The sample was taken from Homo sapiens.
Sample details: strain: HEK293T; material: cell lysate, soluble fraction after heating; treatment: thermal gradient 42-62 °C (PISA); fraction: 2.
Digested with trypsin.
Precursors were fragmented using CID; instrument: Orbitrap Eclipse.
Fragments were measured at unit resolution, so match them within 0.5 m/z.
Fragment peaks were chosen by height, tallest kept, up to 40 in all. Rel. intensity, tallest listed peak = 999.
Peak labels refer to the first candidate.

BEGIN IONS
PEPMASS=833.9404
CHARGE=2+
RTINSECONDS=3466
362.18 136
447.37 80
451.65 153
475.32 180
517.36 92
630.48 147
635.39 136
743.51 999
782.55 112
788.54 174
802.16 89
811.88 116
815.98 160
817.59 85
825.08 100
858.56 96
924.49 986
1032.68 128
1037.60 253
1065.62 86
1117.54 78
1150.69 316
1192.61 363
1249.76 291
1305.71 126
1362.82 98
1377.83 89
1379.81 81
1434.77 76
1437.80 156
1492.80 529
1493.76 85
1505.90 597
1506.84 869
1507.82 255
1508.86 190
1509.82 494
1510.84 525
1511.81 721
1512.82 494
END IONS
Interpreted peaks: 517.36 y_4 | 630.48 y_5 | 743.51 y_6 | 858.56 y_7 | 1032.68 y_9 | 1192.61 y_10 | 1305.71 y_11 | 362.18 b_1 | 475.32 b_2 | 635.39 b_3 | 924.49 b_6 | 1037.60 b_7 | 1150.69 b_8 | 1249.76 b_9 | 1377.83 b_10 | 1492.80 b_11 | 447.37 a_2 | 825.08 p-H2O²⁺ | 1493.76 b_11 isotope
Suggested sequence: [TMTpro]-GIC[Carbamidomethyl]SSDILVQDR
Conf.: almost certain, 99%
Modifications: a TMTpro tag on the N-terminus and carbamidomethylation on C3; Molecular formula: C63[13C]7H120N18[15N]2O24S; Monoisotopic mass: 1665.8681 Da; Backbone bonds with an ion: 10 of 11; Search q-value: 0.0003; From protein: E3 ubiquitin-protein ligase RNF213 (RNF213, Q63HN8); Protein positions: 2916-2927; Protein's organism: Homo sapiens